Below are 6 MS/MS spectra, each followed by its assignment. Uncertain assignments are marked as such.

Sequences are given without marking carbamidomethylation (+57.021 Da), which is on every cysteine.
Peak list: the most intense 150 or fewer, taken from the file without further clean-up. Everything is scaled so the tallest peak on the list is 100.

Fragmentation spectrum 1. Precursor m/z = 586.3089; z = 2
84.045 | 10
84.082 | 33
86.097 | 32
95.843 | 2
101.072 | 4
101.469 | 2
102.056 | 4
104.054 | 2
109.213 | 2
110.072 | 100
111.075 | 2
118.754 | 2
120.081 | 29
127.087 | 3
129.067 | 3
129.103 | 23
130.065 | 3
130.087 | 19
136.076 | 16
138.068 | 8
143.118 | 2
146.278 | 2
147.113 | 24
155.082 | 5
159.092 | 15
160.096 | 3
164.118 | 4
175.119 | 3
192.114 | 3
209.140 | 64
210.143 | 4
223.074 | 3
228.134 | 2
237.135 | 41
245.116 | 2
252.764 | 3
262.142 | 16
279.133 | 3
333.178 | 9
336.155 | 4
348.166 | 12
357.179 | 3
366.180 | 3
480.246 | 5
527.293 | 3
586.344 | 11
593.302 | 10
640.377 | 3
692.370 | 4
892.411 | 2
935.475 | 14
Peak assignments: 84.045 -> Imm-E-H2O; 84.082 -> Imm-K-NH3; 101.072 -> Imm-Q; 102.056 -> Imm-E; 110.072 -> Imm-H; 111.075 -> Imm-H isotope; 120.081 -> Imm-F; 129.103 -> y1-H2O+; 130.087 -> y1-NH3+; 147.113 -> y1+; 209.140 -> a2+; 210.143 -> a2+ isotope; 228.134 -> internal VQ; 237.135 -> b2+; 245.116 -> y2-NH3+; 262.142 -> y2+; 333.178 -> y3+; 348.166 -> b3-H2O+; 357.179 -> internal EVQ; 366.180 -> b3+; 480.246 -> y4+; 593.302 -> b5+; 692.370 -> b6+; 935.475 -> y8+
Candidates:
1. HVEVQVFADK (firm)
PTMs: none
Bonds covered: 7 of 9

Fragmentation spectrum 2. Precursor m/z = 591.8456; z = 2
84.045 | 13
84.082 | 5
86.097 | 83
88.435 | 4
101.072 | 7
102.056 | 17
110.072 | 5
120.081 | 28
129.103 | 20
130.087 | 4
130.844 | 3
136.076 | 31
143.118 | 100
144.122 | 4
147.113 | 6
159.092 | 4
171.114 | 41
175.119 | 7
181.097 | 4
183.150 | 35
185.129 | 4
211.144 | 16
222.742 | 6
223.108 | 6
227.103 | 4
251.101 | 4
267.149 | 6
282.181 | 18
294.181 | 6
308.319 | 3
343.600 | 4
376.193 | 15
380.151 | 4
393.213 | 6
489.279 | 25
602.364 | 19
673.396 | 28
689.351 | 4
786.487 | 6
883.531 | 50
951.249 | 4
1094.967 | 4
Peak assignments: 84.045 -> Imm-E-H2O; 86.097 -> Imm-L/I; 102.056 -> Imm-E; 143.118 -> a2+; 144.122 -> a2+ isotope; 171.114 -> b2+; 175.119 -> y1+; 183.150 -> internal PL-CO; 185.129 -> internal LA; 211.144 -> internal PL; 227.103 -> internal EP; 282.181 -> internal PLA; 376.193 -> y3+; 489.279 -> y4+; 602.364 -> y5+; 673.396 -> y6+; 786.487 -> y7+; 883.531 -> y8+
Candidates:
1. GIEPLAIISNR (firm)
PTMs: none
Bonds covered: 8 of 10

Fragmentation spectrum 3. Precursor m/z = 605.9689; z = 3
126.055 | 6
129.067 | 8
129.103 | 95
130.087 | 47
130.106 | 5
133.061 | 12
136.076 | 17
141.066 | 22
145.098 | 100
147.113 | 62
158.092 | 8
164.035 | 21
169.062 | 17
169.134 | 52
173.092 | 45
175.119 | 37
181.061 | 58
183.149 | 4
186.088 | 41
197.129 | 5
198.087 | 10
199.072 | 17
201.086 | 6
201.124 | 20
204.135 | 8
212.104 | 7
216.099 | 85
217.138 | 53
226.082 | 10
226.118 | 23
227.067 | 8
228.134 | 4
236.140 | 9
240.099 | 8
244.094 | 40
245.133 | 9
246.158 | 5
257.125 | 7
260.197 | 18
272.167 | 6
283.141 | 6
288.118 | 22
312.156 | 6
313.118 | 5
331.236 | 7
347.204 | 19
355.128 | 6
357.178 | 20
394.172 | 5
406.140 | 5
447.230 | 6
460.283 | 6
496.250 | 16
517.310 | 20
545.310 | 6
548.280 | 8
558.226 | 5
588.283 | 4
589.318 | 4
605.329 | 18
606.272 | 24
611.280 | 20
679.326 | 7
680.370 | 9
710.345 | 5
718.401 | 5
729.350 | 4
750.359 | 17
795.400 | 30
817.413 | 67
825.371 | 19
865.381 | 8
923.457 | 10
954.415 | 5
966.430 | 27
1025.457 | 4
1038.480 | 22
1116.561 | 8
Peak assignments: 129.103 -> y1-H2O+; 130.087 -> y1-NH3+; 130.106 -> y1-H2O+ isotope; 147.113 -> y1+; 198.087 -> b2-H2O+; 199.072 -> b2-NH3+; 216.099 -> b2+; 260.197 -> y2+; 331.236 -> y3+; 357.178 -> internal QDI; 460.283 -> y4+; 558.226 -> internal PMEEA; 589.318 -> y5+; 817.413 -> y7+; 1116.561 -> y10+
Candidates:
1. SQQDIQGNKPMEEALK (firm)
PTMs: none
Bonds covered: 8 of 15

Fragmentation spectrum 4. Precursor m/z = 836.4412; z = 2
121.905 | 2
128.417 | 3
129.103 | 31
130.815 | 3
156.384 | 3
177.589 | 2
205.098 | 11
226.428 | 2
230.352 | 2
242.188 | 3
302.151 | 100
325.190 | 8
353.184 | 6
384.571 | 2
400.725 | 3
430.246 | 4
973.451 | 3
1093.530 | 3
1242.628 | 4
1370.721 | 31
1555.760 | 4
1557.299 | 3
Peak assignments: 129.103 -> y1-H2O+; 302.151 -> b3+; 1370.721 -> y13+
Candidates:
1. MGLLALGTALDWPDAK (tentative)

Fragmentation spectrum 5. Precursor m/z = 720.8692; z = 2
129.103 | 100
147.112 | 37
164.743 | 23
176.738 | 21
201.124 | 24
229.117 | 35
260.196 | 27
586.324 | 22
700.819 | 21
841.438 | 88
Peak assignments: 129.103 -> y1-H2O+; 147.112 -> y1+; 201.124 -> a2+; 229.117 -> b2+; 260.196 -> y2+; 841.438 -> y8+
Candidates:
1. VEENKPASPNDLK (good)
PTMs: none
Bonds covered: 4 of 12

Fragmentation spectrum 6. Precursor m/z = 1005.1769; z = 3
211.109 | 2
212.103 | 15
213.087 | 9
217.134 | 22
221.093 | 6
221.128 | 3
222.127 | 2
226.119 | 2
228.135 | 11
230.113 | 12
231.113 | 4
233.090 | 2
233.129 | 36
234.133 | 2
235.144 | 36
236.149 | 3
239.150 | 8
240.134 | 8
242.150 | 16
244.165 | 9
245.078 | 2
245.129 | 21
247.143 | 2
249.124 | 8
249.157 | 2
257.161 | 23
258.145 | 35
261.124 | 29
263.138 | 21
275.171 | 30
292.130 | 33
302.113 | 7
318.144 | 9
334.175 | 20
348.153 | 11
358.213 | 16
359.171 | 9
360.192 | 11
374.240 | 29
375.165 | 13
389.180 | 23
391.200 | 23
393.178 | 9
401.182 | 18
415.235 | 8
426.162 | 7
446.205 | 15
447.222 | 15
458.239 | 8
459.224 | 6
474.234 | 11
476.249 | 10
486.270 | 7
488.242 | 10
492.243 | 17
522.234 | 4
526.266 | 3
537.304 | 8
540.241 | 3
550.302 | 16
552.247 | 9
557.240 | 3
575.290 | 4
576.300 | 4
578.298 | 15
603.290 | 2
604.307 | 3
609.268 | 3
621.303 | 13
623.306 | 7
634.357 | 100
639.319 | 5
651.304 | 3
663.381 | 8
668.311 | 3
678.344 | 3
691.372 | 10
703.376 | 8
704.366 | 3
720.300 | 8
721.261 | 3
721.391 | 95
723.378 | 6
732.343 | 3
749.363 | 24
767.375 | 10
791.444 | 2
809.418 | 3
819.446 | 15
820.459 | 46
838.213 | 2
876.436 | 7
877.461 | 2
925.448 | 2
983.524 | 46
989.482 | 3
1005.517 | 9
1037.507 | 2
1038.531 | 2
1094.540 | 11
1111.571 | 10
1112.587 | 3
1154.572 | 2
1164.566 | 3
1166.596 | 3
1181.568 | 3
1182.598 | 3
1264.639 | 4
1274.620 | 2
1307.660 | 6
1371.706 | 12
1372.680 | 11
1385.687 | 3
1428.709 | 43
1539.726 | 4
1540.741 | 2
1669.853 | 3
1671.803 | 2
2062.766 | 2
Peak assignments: 212.103 -> internal QT-H2O; 221.093 -> internal GY; 221.128 -> internal TF-CO; 226.119 -> internal GAP; 228.135 -> internal VQ; 230.113 -> internal QT; 231.113 -> internal TF-H2O; 233.129 -> internal PY-CO; 234.133 -> internal PY-CO isotope; 235.144 -> a2+; 236.149 -> a2+ isotope; 242.150 -> internal LQ; 245.129 -> b2-H2O+; 249.124 -> internal TF; 257.161 -> y2-H2O+; 258.145 -> y2-NH3+; 261.124 -> internal PY; 263.138 -> b2+; 275.171 -> y2+; 292.130 -> internal YQ; 318.144 -> internal GPY; 334.175 -> internal LGY; 358.213 -> internal PFL; 360.192 -> internal PYV; 374.240 -> y3+; 375.165 -> internal YQT-H2O; 389.180 -> internal PYQ; 391.200 -> b3+; 393.178 -> internal YQT; 415.235 -> internal PFLG; 446.205 -> internal QGPY; 447.222 -> internal YVSP; 474.234 -> b4-H2O+; 492.243 -> b4+; 537.304 -> y4+; 552.247 -> internal PYQY; 578.298 -> internal PFLGY; 621.303 -> b5-H2O+; 634.357 -> y5+; 639.319 -> b5+; 703.376 -> y6-H2O+; 704.366 -> y6-NH3+; 721.391 -> y6+; 749.363 -> b7-H2O+; 767.375 -> b7+; 820.459 -> y7+; 983.524 -> y8+; 1094.540 -> y9-NH3+; 1111.571 -> y9+; 1164.566 -> b11-NH3+; 1274.620 -> y10+; 1371.706 -> y11+; 1428.709 -> y12+; 1539.726 -> y13-NH3+; 1540.741 -> y13-NH3+ isotope; 1669.853 -> y14+
Candidates:
1. VYQTFGAPFLGYLQGPYQYVSPYVQK (firm)
PTMs: none
Bonds covered: 17 of 25

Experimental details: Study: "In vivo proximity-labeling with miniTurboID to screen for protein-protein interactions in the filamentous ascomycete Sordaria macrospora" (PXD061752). Organism(s): Sordaria macrospora. The digest was prepared with trypsin. The experiment used Q Exactive HF as its mass spectrometer. Fragment peaks have been charge-reduced to 1+ wherever their charge could be determined.